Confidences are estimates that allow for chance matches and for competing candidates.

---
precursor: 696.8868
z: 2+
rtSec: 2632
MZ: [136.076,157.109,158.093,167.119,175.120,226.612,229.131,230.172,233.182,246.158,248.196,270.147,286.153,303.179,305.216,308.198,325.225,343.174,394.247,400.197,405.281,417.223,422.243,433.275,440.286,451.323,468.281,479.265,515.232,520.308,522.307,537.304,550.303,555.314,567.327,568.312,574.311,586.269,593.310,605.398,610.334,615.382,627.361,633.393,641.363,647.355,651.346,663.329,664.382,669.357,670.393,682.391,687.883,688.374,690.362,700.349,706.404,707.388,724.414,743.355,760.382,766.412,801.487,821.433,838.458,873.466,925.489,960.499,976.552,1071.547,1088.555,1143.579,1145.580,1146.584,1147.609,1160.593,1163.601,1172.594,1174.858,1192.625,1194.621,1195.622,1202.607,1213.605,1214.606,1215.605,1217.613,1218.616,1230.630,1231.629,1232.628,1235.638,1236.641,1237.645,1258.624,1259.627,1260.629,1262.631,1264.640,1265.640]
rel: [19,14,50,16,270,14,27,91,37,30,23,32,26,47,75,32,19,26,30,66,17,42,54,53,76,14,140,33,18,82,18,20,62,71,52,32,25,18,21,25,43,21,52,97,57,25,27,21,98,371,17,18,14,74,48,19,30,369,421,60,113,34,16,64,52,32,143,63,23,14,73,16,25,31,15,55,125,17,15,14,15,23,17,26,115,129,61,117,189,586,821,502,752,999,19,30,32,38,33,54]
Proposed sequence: [TMTpro]-QSIPATMNAR
Probability: 0.90
Competing matches: -
Molecular formula: C52[13C]7H102N16[15N]2O18S; Calculated monoisotopic mass: 1391.7516 Da; Intensity explained: 13%; Backbone bonds with an ion: 7 of 9; Protein match: Tenascin-R (Tnr, Q8BYI9); Position in protein: 674-683; Taxon: Mus musculus; Neutral mass: 1391.759 Da; Residues whose order the peaks leave open: T6-N8
Fragment matches:
  157.109 y1-H2O+
  158.093 y1-NH3+
  175.120 y1+
  229.131 y2-NH3+
  246.158 y2+
  305.216 tag ion
  343.174 y3-NH3+
  405.281 a1+
  433.275 b1+
  520.308 b2+
  605.398 a3+
  615.382 b3-H2O+
  633.393 b3+
  663.329 y6+
  687.883 precursor-H2O++
  688.374 precursor-NH3++
  743.355 y7-NH3+
  760.382 y7+
  801.487 b5+
  873.466 y8+
  960.499 y9+
  1147.609 b8+

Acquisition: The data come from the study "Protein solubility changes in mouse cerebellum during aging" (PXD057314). Origin (species): Mus musculus. Experimental condition: run type: fraction series; material: cerebellum; fraction: 64. The digest was prepared with trypsin. Run on Orbitrap Exploris 480, fragmented with HCD.